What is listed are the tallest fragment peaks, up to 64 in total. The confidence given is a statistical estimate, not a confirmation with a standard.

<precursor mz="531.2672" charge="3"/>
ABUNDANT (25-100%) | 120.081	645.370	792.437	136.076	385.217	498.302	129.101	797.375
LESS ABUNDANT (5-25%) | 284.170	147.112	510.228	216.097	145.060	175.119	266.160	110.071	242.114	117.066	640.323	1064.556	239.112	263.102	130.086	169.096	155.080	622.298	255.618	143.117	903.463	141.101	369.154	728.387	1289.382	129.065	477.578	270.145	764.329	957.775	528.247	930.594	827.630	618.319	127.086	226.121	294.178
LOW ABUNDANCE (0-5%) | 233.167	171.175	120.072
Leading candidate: SGPATNGSQFFITHK, very high
Modified residues: none
Chemical formula: C71H106N20O22
Calculated mass: 1590.7791 Da
Error: +0.4 ppm
Matched intensity: 73%
Interpreted peaks:
y1+	147.112
y2+	284.170
y3+	385.217
y4+	498.302
y5+	645.370
y6+	792.437
y9+	1064.556
y11++	640.323
b2+	145.060
b3+	242.114
y1-H2O+	129.101
y1-NH3+	130.086
y2-H2O+	266.160
y7-NH3+	903.463
b6-H2O+	510.228
a2+	117.066
internal-GP-CO	127.086
internal-PA-CO	141.101
internal-GP	155.080
internal-PA	169.096
internal-TN	216.097
internal-TH	239.112
internal-PAT	270.145
imm H	110.071
imm F	120.081

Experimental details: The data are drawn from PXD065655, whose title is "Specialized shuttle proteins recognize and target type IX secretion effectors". Sample: Flavobacterium johnsoniae. Sample conditions: strain: CJ1827 (streptomycin-resistant derivative of ATCC 17061); material: cell lysate; medium: Casitone Yeast Extract (CYE); extract: anti-GFP co-immunoprecipitation after DSSO cross-linking. For digestion, trypsin was used. Instrument: Q Exactive Plus. Where isotope peaks gave a fragment's charge, it was converted to its singly charged m/z.